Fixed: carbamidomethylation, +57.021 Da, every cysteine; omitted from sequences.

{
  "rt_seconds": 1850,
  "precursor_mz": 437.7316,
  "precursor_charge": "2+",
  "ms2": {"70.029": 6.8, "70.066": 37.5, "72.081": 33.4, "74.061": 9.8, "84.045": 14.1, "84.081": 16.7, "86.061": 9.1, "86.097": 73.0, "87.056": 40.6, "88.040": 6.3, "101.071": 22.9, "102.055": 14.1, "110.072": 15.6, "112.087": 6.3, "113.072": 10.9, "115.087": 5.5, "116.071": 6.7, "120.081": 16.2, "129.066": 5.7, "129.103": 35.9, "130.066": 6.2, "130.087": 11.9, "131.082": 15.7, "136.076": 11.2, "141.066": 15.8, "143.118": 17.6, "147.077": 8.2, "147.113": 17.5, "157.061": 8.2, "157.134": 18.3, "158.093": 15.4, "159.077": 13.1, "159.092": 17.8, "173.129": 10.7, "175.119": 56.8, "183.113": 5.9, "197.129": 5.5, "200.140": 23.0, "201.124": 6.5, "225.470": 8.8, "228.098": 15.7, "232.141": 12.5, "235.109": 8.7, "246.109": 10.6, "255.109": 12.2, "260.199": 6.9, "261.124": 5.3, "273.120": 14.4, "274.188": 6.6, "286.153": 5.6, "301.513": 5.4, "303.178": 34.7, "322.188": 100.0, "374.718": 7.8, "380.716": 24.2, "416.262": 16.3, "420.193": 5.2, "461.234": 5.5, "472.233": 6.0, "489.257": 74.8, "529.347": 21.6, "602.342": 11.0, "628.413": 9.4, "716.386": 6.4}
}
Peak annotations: 489.26 [y4], 86.10 [imm(L/I)], 175.12 [y1], 87.06 [imm(N)], 303.18 [y3], 159.09 [imm(W)], 141.07 [b2-H2O], 131.08 [a2], 158.09 [y1-NH3], 273.12 [b3], 159.08 [b2], 232.14 [y2], 255.11 [b3-H2O], 602.34 [y5], 74.06 [imm(T)], 716.39 [y6], 112.09 [imm(R-NH3)], 472.23 [y4-NH3], 286.15 [y3-NH3]
First choice: GTNIWAGR
Certainty: 99%
PTMs: none; Backbone bonds with an ion: 6 of 7; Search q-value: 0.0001; Protein: L-glyceraldehyde 3-phosphate reductase (mgrA, A0ABY6IAX9); Position in protein: 337-344; Neutral mass: 873.449 Da; Residues whose order the peaks leave open: G1-T2

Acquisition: Species of origin: Streptomyces peucetius subsp. caesius. Digestion enzyme: trypsin. For these measurements the instrument was Q Exactive HF and fragmentation was done by HCD.